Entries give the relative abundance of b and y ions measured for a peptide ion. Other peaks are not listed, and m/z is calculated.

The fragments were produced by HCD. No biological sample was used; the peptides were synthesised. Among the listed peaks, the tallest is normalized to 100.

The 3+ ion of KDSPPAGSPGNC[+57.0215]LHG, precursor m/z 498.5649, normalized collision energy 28
BEGIN PEAKS
'213.098': 12 "y2"
'214.611': 1 "b4^2"
'244.129': 3 "b2"
'263.137': 8 "b5^2"
'298.656': 2 "b6^2"
'327.166': 4 "b7^2"
'331.161': 3 "b3"
'370.682': 4 "b8^2"
'377.669': 100 "y7^2"
'421.185': 5 "y8^2"
'428.214': 17 "b4"
'486.213': 3 "y4"
'582.267': 3 "y12^2"
'596.304': 10 "b6"
'600.256': 8 "y5"
'653.325': 33 "b7"
'657.277': 28 "y6"
'740.357': 26 "b8"
'754.330': 52 "y7"
'841.362': 1 "y8"
'898.384': 3 "y9"
'969.421': 1 "y10"
END PEAKS

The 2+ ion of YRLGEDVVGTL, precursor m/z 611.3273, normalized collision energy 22
BEGIN PEAKS
'132.102': 25 "y1"
'233.150': 45 "y2"
'290.171': 53 "y3"
'320.172': 7 "b2"
'367.677': 1 "b6^2"
'389.239': 22 "y4"
'417.211': 10 "b7^2"
'433.256': 2 "b3"
'466.745': 16 "b8^2"
'488.308': 2 "y5"
'490.277': 1 "b4"
'495.256': 22 "b9^2"
'545.780': 73 "b10^2"
'603.335': 2 "y6"
'619.320': 6 "b5"
'732.377': 1 "y7"
'734.347': 10 "b6"
'789.399': 1 "y8"
'833.415': 54 "b7"
'902.483': 4 "y9"
'932.484': 100 "b8"
'989.505': 40 "b9"
'1090.553': 15 "b10"
END PEAKS

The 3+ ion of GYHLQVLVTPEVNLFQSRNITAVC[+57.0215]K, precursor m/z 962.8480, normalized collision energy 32
BEGIN PEAKS
'136.075': 5 "imm(Y)"
'147.113': 8 "y1"
'307.143': 46 "y2"
'358.151': 98 "b3"
'406.212': 13 "y3"
'471.235': 31 "b4"
'477.249': 8 "y4"
'578.297': 10 "y5"
'599.294': 31 "b5"
'698.362': 36 "b6"
'811.446': 20 "b7"
'910.515': 14 "b8"
'938.491': 32 "y16^2"
'963.510': 100 "b17^2"
'989.015': 20 "y17^2"
'1011.562': 11 "b9"
'1038.549': 17 "y18^2"
'1048.557': 8 "y9"
'1095.091': 18 "y19^2"
'1144.625': 12 "y20^2"
'1176.615': 4 "y10"
'1208.655': 9 "y21^2"
'1265.197': 6 "y22^2"
'1323.684': 11 "y11"
'1550.811': 11 "y13"
'1875.974': 12 "y16"
END PEAKS

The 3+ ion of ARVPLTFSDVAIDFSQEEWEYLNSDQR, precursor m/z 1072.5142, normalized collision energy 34
BEGIN PEAKS
'175.119': 33 "y1"
'228.146': 8 "b2"
'303.178': 100 "y2"
'327.214': 11 "b3"
'393.237': 6 "b7^2"
'418.204': 8 "y3"
'494.267': 8 "b9^2"
'505.237': 31 "y4"
'537.351': 20 "b5"
'543.801': 13 "b10^2"
'579.319': 13 "b11^2"
'619.279': 58 "y5"
'638.398': 16 "b6"
'732.363': 47 "y6"
'785.467': 9 "b7"
'872.499': 7 "b8"
'895.427': 67 "y7"
'987.526': 74 "b9"
'1024.469': 60 "y8"
'1086.594': 23 "b10"
'1096.537': 10 "b19^2"
'1157.631': 49 "b11"
'1210.549': 45 "y9"
'1270.715': 24 "b12"
'1339.591': 29 "y10"
'1385.742': 43 "b13"
'1468.634': 14 "y11"
'1683.724': 15 "y13"
END PEAKS